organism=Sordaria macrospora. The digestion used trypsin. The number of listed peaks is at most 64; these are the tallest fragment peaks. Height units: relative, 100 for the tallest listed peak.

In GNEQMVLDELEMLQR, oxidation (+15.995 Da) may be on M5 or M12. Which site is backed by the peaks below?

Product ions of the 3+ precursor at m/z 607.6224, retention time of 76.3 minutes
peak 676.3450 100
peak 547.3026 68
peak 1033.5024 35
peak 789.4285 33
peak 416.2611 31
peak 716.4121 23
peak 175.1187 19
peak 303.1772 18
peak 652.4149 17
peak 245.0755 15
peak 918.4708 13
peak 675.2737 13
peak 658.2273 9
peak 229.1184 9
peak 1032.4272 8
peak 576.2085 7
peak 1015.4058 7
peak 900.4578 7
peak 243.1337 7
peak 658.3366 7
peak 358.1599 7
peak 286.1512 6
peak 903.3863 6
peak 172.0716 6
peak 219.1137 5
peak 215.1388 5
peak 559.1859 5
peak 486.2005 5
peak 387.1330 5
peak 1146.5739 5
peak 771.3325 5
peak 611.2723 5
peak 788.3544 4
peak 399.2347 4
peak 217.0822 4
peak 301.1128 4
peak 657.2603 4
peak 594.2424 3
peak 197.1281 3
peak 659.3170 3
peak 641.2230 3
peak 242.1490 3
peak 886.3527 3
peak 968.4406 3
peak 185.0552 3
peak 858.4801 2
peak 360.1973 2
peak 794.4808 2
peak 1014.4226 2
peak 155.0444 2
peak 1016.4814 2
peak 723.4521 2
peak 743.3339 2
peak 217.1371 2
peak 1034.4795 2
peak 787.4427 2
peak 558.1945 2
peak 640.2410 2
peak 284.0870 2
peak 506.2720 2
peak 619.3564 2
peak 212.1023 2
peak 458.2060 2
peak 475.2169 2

It sits on M5: GNEQM(+15.99)VLDELEMLQR. The ion evidence from y_4 at 547.3026, y_5 at 676.3450 and y_8 at 1033.5024 matches a modified M5 and not a modification on M12.

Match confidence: very strong, 99%
Peak assignments:
mz,ion
676.3450,y_5
547.3026,y_4
1033.5024,y_8
789.4285,y_6
416.2611,y_3
175.1187,y_1
303.1772,y_2
245.0755,int. DE
918.4708,y_7
675.2737,b_6
229.1184,int. LD
1032.4272,b_9
576.2085,b_5
1015.4058,b_9-NH3
900.4578,y_7-H2O
243.1337,int. EL
658.3366,y_5-H2O
358.1599,int. LDE
286.1512,y_2-NH3
903.3863,b_8
172.0716,b_2
215.1388,int. EL-CO
559.1859,b_5-NH3
1146.5739,y_9
771.3325,b_7-NH3
788.3544,b_7
399.2347,y_3-NH3
217.0822,int. DE-CO
301.1128,b_3
657.2603,b_6-H2O
659.3170,y_5-NH3
242.1490,int. LQ
886.3527,b_8-NH3
360.1973,int. M(+15.99)VL
1014.4226,b_9-H2O
155.0444,b_2-NH3
1016.4814,y_8-NH3
558.1945,b_5-H2O
284.0870,b_3-NH3
Likely interfering peptide: FATASALAASAAAPLLM(+15.99)AR, 3+, precursor 607.33. Ions: b_2 219.1137, y_4 506.2720, y_5 619.3564, y_6 716.4121, y_8 858.4801